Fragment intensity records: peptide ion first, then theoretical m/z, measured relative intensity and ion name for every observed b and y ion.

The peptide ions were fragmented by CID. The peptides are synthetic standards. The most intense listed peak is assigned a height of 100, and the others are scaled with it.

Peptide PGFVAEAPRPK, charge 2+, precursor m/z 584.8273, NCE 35
244.166(4) "y2"
302.150(38) "b3"
349.203(1) "y6^2+"
384.722(2) "y7^2+"
400.267(2) "y3"
401.218(23) "b4"
434.256(3) "y8^2+"
463.248(2) "b9^2+"
472.255(21) "b5"
497.319(56) "y4"
507.790(11) "y9^2+"
536.301(13) "y10^2+"
568.357(54) "y5"
601.298(19) "b6"
672.335(20) "b7"
697.399(58) "y6"
768.436(100) "y7"
769.388(36) "b8"
867.505(30) "y8"
925.489(10) "b9"
1014.573(6) "y9"
1022.542(1) "b10"
1071.595(6) "y10"

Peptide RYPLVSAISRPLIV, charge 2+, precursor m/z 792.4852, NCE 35
320.172(8) "b2"
344.254(2) "y3"
394.227(7) "b7^2+"
399.266(4) "y7^2+"
417.224(2) "b3"
441.307(8) "y4"
494.285(9) "b9^2+"
530.309(8) "b4"
572.335(56) "b10^2+"
584.377(2) "y11^2+"
597.408(10) "y5"
620.862(36) "b11^2+"
629.377(15) "b5"
632.903(11) "y12^2+"
677.404(43) "b12^2+"
684.440(37) "y6"
714.435(17) "y13^2+"
716.409(22) "b6"
733.946(100) "b13^2+"
787.446(2) "b7"
797.524(3) "y7"
868.561(15) "y8"
900.530(23) "b8"
955.594(18) "y9"
987.562(17) "b9"
1054.662(18) "y10"
1143.663(11) "b10"
1167.746(7) "y11"
1240.716(11) "b11"
1264.799(61) "y12"
1427.862(36) "y13"

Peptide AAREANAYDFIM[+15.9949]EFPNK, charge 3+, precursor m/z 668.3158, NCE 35
250.135(1) "b5^2+"
253.142(1) "y4^2+"
261.156(4) "y2"
299.183(2) "b3"
307.156(1) "b6^2+"
317.663(1) "y5^2+"
342.675(1) "b7^2+"
358.208(46) "y3"
391.181(4) "y6^2+"
424.206(3) "b8^2+"
428.225(2) "b4"
447.723(10) "y7^2+"
481.720(9) "b9^2+"
499.262(2) "b5"
505.277(33) "y4"
521.257(13) "y8^2+"
555.254(19) "b10^2+"
578.771(5) "y9^2+"
611.796(24) "b11^2+"
613.305(5) "b6"
634.320(15) "y5"
660.302(5) "y10^2+"
684.342(10) "b7"
685.314(14) "b12^2+"
695.821(1) "y11^2+"
749.835(62) "b13^2+"
752.842(1) "y12^2+"
781.355(41) "y6"
788.361(1) "y13^2+"
823.369(100) "b14^2+"
847.406(8) "b8"
852.882(1) "y14^2+"
871.896(11) "b15^2+"
894.439(12) "y7"
928.917(30) "b16^2+"
930.933(2) "y15^2+"
962.433(12) "b9"
1041.507(6) "y8"
1109.501(10) "b10"
1156.534(8) "y9"
1222.585(5) "b11"
1319.598(1) "y10"
1369.620(1) "b12"
1498.663(1) "b13"
1645.732(1) "b14"

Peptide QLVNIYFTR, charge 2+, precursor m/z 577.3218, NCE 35
175.119(2) "y1"
242.150(7) "b2"
276.167(10) "y2"
341.218(8) "b3"
350.195(1) "y5^2+"
407.216(3) "y6^2+"
423.235(35) "y3"
455.261(2) "b4"
456.751(5) "y7^2+"
513.293(1) "y8^2+"
568.345(8) "b5"
586.298(100) "y4"
699.382(18) "y5"
731.409(3) "b6"
813.425(38) "y6"
878.477(2) "b7"
912.494(29) "y7"
979.525(2) "b8"
1025.578(1) "y8"

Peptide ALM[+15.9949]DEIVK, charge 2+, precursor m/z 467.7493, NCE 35
147.113(5) "y1"
185.128(16) "b2"
246.181(4) "y2"
302.171(1) "y5^2+"
332.164(7) "b3"
359.265(3) "y3"
375.689(19) "y6^2+"
432.231(21) "y7^2+"
447.191(2) "b4"
488.308(3) "y4"
576.233(2) "b5"
603.335(31) "y5"
689.317(5) "b6"
750.370(100) "y6"
788.386(15) "b7"
863.454(1) "y7"

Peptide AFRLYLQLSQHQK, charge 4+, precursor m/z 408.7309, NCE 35
138.082(1) "y3^3+"
138.089(1) "y2^2+"
147.113(2) "y1"
188.111(2) "b3^2+"
206.619(1) "y3^2+"
219.113(4) "b2"
244.653(2) "b4^2+"
247.473(1) "y6^3+"
275.171(5) "y2"
290.159(5) "y7^3+"
314.164(15) "y5^2+"
326.184(25) "b5^2+"
327.854(20) "y8^3+"
370.706(53) "y6^2+"
375.214(6) "b3"
382.208(28) "y9^3+"
382.726(28) "b6^2+"
412.230(1) "y3"
434.735(39) "y7^2+"
446.756(12) "b7^2+"
453.251(2) "b11^3+"
471.937(84) "y11^3+"
488.298(9) "b4"
491.277(100) "y8^2+"
495.937(3) "b12^3+"
503.298(4) "b8^2+"
520.960(95) "y12^3+"
540.289(3) "y4"
546.814(1) "b9^2+"
572.809(11) "y9^2+"
627.321(6) "y5"
629.351(2) "y10^2+"
651.361(24) "b5"
679.372(1) "b11^2+"
707.402(1) "y11^2+"
740.405(4) "y6"
764.445(5) "b6"
868.464(1) "y7"
892.504(1) "b7"

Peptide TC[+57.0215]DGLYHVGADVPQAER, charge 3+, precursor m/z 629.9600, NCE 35
188.103(1) "y3^2+"
252.132(1) "y4^2+"
262.086(7) "b2"
300.659(13) "y5^2+"
304.162(1) "y2"
350.193(1) "y6^2+"
375.199(2) "y3"
377.113(4) "b3"
434.134(1) "b4"
443.225(1) "y8^2+"
473.708(4) "b8^2+"
502.219(1) "b9^2+"
503.257(3) "y4"
521.270(3) "y10^2+"
537.737(3) "b10^2+"
547.218(2) "b5"
595.251(17) "b11^2+"
600.310(45) "y5"
644.785(15) "b12^2+"
671.331(11) "y12^2+"
693.311(1) "b13^2+"
699.378(6) "y6"
710.281(1) "b6"
727.873(2) "y13^2+"
756.384(24) "y14^2+"
757.341(8) "b14^2+"
792.859(1) "b15^2+"
813.897(100) "y15^2+"
814.405(100) "y7"
847.340(4) "b7"
857.380(1) "b16^2+"
885.442(3) "y8"
893.912(5) "y16^2+"
942.464(12) "y9"
946.409(1) "b8"
1003.430(1) "b9"
1041.532(3) "y10"
1074.467(1) "b10"
1178.591(1) "y11"
1189.494(1) "b11"
1288.563(4) "b12"
1341.655(1) "y12"
1454.739(1) "y13"